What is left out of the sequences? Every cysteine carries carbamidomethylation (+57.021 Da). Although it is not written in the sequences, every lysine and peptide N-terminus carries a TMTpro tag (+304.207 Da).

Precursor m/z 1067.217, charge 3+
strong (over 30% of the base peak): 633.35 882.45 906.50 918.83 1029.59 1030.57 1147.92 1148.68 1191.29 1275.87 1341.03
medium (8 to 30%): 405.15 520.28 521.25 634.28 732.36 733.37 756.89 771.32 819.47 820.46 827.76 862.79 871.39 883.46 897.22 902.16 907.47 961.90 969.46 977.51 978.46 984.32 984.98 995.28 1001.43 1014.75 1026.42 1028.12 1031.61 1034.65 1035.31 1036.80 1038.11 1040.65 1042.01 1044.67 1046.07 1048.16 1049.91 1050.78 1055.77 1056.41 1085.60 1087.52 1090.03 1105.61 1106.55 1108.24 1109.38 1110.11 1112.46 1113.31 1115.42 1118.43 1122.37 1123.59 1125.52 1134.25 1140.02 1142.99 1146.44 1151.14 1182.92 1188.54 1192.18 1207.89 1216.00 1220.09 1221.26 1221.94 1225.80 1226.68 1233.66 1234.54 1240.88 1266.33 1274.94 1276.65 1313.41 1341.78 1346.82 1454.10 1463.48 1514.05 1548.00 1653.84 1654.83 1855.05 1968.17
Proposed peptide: DYDALFPVAEDISLLQQASSVLDETR
Match confidence: 99%
Modifications: only the fixed ones; Chemical formula: C135[13C]7H224N32[15N]2O49; Matched intensity: 45%; Bond coverage: 13 of 25; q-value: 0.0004; From protein: Activating signal cointegrator 1 complex subunit 2 (ASCC2, Q9H1I8); Position in protein: 366-391; Species: Homo sapiens; Stretches of unproven order: D1-L5, P7-I12, S13-L14, E24-R26
Marked peaks:
ion	m/z
y3	405.15
y4	520.28
y5	633.35
y6	732.36
y7	819.47
y8	906.50
y9	977.51
y10	1105.61
y11	1233.66
y12	1346.82
b5	882.45
b6	1029.59
b12	1653.84
b15 2+	984.32
b16 2+	1048.16
b17 2+	1112.46
b18 2+	1147.92
b19 2+	1191.29
b22 2+	1341.03
b14-H2O 2+	918.83
b20-H2O 2+ or b8	1225.80
y4 13C	521.25
y5 13C	634.28
y6 13C	733.37
y7 13C	820.46
b5 13C	883.46
y8 13C	907.47
y9 13C	978.46
b6 13C	1030.57
y10 13C	1106.55

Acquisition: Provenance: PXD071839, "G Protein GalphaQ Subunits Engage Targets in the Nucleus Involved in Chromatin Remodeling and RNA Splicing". Source organism: Homo sapiens. Conditions of this sample: strain: HEK293A; material: cells; extract: streptavidin pulldown of biotinylated proteins; multiplexed conditions: Galphaq(Q209L)-TurboID, Galphaq(wild type)-TurboID, TurboID-CaaX control. The enzyme used for digestion was trypsin. How were the spectra acquired? On Orbitrap Fusion, using CID. Fragment masses are of low resolution, good to about 0.5 m/z.